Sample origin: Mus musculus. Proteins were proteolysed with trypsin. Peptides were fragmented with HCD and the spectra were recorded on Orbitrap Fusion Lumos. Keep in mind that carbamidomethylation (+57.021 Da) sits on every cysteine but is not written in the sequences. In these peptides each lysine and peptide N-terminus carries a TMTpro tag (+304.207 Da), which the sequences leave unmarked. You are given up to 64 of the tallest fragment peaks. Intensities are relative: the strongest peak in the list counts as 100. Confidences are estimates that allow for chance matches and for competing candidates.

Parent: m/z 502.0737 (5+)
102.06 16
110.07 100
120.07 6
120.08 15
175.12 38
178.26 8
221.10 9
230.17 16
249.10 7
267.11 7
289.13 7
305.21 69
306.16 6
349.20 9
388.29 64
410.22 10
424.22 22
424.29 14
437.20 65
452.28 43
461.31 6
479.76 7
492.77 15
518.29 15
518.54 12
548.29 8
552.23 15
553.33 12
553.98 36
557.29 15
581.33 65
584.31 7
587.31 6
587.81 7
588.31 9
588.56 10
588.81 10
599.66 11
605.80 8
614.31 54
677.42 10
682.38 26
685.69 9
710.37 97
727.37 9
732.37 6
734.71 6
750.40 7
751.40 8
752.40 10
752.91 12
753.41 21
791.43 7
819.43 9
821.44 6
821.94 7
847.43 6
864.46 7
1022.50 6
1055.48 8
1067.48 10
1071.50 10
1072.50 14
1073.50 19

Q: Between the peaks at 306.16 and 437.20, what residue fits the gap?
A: Gap: 131.04 | Match: methionine (M) | Residue mass: 131.04

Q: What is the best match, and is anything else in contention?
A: FEEHKNEKDMMR
Chance of being right: 0.99
Alternative assignments: none in contention

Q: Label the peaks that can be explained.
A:
imm E 102.06
imm H 110.07
imm F 120.08
y1 175.12
int(EH-H2O) 249.10
int(EH) 267.11
y2-NH3 289.13
cleaved tag 305.21
y2 306.16
b4²⁺ 424.22
a1 424.29
y3 437.20
b1 452.28
y5²⁺ 492.77
y6-H2O²⁺ 548.29
y4 552.23
a2 553.33
y8³⁺ 553.98
y6²⁺ 557.29
b2 581.33
y9³⁺ 599.66
y7-NH3²⁺ 605.80
y7²⁺ 614.31
a3 682.38
y11³⁺ 685.69
b3 710.37
b7-H2O²⁺ 752.91
b7-NH3²⁺ 753.41
int(NEKD) 791.43
a4 819.43
b4 847.43

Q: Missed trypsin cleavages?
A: Missed sites: 2, after K5 and K8.

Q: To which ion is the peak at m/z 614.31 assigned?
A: The peak at m/z 614.31 comes from y7²⁺, that is, the last 7 residues (NEKDMMR), charge 2+.